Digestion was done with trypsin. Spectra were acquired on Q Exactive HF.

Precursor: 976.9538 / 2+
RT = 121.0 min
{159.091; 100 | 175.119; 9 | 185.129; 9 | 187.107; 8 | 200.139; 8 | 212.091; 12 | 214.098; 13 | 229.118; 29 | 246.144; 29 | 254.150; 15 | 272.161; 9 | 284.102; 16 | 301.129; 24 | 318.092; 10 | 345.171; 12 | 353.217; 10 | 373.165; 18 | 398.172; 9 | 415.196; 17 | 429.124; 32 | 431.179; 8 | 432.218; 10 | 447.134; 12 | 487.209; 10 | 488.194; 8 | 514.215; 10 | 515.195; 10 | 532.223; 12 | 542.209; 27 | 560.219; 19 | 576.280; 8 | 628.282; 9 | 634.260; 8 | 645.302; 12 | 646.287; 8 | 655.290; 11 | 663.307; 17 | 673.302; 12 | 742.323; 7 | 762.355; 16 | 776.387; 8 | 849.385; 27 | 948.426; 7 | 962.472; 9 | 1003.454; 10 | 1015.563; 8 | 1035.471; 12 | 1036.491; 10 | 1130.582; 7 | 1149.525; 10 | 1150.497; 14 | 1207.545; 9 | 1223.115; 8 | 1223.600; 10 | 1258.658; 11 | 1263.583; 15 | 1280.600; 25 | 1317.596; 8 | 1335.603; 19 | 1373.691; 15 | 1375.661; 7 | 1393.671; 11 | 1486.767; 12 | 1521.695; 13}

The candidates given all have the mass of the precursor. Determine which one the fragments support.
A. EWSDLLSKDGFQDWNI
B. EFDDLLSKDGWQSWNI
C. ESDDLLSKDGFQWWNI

Pick C, ESDDLLSKDGFQWWNI.

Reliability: almost certain
Peak identities:
m/z 159.091: imm(W)
m/z 429.124: b4-H2O
m/z 229.118: y2-NH3
m/z 246.144: y2
m/z 542.209: b5-H2O
m/z 1280.600: y10
m/z 301.129: int WN
m/z 560.219: b5
m/z 1335.603: b12
m/z 373.165: int WW
m/z 415.196: y3-NH3
m/z 1263.583: y10-NH3
m/z 532.223: a5
m/z 345.171: int WW-CO
m/z 447.134: b4
m/z 673.302: b6
m/z 645.302: a6
m/z 655.290: b6-H2O
m/z 1003.454: b9
m/z 318.092: int SDD
m/z 432.218: y3
m/z 487.209: int WWN
m/z 1207.545: b11
m/z 1317.596: b12-H2O
m/z 431.179: int SDDL
m/z 742.323: b7-H2O
Apparently also in the isolation window: IASVLGLTMGEQELLDQDVEELIEKR, 3+, precursor 976.85. Ions: y1 175.119, b2 185.129, b3 272.161, y10 1258.658, y11 1373.691, y12 1486.767